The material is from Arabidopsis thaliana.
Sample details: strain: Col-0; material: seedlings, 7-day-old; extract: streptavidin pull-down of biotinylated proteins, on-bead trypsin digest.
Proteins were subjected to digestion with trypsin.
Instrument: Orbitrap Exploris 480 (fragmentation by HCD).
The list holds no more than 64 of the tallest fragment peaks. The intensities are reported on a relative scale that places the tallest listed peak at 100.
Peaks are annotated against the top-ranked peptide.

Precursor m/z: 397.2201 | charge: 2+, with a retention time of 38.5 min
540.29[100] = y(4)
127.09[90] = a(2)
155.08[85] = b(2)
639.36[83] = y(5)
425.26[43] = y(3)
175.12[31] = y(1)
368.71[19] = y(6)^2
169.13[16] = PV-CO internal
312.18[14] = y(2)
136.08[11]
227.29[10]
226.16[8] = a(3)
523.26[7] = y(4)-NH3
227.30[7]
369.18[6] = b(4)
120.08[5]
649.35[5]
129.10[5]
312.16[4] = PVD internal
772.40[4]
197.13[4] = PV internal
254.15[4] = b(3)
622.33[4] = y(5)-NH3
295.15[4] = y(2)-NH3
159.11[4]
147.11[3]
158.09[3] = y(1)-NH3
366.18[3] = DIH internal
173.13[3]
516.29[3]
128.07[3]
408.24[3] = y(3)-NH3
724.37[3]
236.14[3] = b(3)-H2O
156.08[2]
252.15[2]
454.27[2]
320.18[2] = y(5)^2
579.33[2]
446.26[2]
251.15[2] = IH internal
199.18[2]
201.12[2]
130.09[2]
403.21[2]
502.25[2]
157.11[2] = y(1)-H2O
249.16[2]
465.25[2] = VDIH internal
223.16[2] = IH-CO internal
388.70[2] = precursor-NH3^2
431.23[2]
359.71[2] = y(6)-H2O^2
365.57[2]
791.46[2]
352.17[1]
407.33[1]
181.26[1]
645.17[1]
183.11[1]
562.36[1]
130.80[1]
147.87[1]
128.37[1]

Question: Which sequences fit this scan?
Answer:
- GPVDIHR (confidence 0.99)

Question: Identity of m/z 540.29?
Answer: The peak at m/z 540.29 is assigned to y(4), which represents the last 4 residues (DIHR), charge 1+.

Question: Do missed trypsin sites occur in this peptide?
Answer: No missed cleavages.

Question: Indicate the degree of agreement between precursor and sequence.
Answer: Theory gives m/z 397.2194; the error is then +1.8 ppm.